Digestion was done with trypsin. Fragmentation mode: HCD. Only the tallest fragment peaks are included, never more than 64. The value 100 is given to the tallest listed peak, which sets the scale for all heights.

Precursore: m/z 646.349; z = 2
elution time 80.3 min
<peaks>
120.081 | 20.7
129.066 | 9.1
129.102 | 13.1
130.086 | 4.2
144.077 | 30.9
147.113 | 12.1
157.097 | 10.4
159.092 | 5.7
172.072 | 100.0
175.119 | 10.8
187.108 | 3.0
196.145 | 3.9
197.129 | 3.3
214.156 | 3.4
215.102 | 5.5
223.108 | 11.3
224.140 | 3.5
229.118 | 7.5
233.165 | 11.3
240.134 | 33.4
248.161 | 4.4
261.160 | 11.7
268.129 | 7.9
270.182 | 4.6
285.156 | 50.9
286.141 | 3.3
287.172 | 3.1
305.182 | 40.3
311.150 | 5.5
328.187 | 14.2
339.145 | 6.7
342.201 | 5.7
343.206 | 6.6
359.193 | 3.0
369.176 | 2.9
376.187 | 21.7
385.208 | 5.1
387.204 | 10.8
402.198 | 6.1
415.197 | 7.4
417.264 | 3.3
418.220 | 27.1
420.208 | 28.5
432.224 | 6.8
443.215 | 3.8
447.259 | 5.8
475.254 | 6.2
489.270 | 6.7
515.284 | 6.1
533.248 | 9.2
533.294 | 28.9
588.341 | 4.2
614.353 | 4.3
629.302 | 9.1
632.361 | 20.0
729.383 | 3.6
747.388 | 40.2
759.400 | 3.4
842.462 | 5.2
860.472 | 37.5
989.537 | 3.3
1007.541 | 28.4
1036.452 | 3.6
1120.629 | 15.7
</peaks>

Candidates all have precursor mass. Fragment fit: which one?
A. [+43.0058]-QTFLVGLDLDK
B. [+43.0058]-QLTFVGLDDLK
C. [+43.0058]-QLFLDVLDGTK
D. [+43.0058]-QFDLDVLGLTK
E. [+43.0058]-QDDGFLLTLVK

[+43.0058]-QLFLDVLDGTK, candidate C.

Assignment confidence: confident, 99%
Peak annotations: immonium F at 120.081, y1-H2O at 129.102, y1-NH3 at 130.086, a1 at 144.077, y1 at 147.113, b1 at 172.072, internal DV-CO at 187.108, internal DV at 215.102, internal LD at 229.118, internal LF-CO at 233.165, y2 at 248.161, internal LF at 261.160, b2-NH3 at 268.129, b2 at 285.156, internal LDG at 286.141, y3-H2O at 287.172, y3 at 305.182, internal LDV at 328.187, internal FLD at 376.187, internal VLDG at 385.208, y4-H2O at 402.198, b3-NH3 at 415.197, y4 at 420.208, b3 at 432.224, internal DVLD at 443.215, internal FLDV at 475.254, internal LFLD at 489.270, y5-H2O at 515.284, y5 at 533.294, y6-H2O at 614.353, y6 at 632.361, y7-H2O at 729.383, y7 at 747.388, b6 at 759.400, y8-H2O at 842.462, y8 at 860.472, y9-H2O at 989.537, y9 at 1007.541, y10 at 1120.629